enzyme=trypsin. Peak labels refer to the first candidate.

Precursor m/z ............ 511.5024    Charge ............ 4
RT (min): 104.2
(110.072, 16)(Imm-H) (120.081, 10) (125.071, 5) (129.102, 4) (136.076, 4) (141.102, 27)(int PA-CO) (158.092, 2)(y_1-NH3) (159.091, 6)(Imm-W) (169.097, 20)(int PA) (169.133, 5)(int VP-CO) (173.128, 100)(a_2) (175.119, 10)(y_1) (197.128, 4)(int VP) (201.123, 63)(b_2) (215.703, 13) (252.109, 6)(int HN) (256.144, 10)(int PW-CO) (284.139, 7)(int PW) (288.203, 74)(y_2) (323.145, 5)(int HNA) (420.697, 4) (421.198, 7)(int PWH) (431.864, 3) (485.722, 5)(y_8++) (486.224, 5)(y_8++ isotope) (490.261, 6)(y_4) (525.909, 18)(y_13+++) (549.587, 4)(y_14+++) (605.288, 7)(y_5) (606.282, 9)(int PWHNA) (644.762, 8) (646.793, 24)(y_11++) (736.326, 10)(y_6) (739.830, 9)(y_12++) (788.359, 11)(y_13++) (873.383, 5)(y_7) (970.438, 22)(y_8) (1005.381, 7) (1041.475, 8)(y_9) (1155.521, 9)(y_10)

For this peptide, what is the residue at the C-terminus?
That is arginine (R).

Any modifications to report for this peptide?
No.

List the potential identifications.
* SLVPAPWHNAPHMDSDLR (0.99)

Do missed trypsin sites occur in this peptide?
Missed cleavages: none.

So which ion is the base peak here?
m/z 173.128, ion a_2, the first 2 residues (SL), charge 1+, minus CO.